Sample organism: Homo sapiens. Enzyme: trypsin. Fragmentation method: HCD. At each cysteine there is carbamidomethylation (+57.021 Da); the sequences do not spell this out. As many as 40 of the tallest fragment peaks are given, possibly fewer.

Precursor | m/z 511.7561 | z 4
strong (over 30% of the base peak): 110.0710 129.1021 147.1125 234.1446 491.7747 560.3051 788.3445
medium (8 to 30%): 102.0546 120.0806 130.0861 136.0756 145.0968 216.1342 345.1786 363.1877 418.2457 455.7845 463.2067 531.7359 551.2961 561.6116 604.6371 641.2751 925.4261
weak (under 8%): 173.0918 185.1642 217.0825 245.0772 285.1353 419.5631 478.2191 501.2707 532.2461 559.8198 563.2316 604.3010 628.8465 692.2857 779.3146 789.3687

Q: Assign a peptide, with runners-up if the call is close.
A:
1) RPRGVSLTN[Deamidated]HHFYDESK	99%

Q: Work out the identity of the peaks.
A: 110.0710 imm(H), 491.7747 b9 2+, 234.1446 y2, 560.3051 b10 2+, 147.1125 y1, 129.1021 y1-H2O, 788.3445 y6, 130.0861 y1-NH3, 463.2067 y7 2+, 120.0806 imm(F), 641.2751 y5, 531.7359 y8 2+, 551.2961 b10-H2O 2+, 363.1877 y3, 345.1786 y3-H2O, 604.6371 b15 3+ iso1, 102.0546 imm(E), 216.1342 y2-H2O, 136.0756 imm(Y), 217.0825 int. TN[Deamidated], 245.0772 int. DE, 628.8465 b11 2+, 478.2191 y4, 789.3687 y13 2+, 173.0918 y3-H2O 2+, 285.1353 int. HF, 604.3010 b15 3+, 419.5631 b11 3+

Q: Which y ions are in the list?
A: y1, y2, y3, y4, y5, y6, y7, y8 and y13.

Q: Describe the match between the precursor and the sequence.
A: Since the calculated m/z is 511.7553, the error works out to +1.5 ppm.

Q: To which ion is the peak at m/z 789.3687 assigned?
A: At m/z 789.3687 the ion is y13 2+, which denotes the last 13 residues (VSLTNHHFYDESK), charge 2+.